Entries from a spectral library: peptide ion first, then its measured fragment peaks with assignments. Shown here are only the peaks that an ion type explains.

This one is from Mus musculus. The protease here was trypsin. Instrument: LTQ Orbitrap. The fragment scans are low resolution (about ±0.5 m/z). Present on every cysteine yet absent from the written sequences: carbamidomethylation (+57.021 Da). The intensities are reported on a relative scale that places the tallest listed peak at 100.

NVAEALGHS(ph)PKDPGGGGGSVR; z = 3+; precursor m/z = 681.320
592.9 12 b11^2
601.3 8 b12-H3PO4^2
646.5 17 y8
648.9 100 p-H3PO4^3
650.3 44 b13-H3PO4^2 or b12^2
723.0 32 y15^2
743.5 76 y9
744.6 13 y9 iso1
779.6 13 y16^2
815.2 28 y17^2
861.4 7 b9-H3PO4
866.0 36 y19-H3PO4^2
879.7 9 y18^2
914.9 72 y19^2
959.5 8 b9
How sure: 99%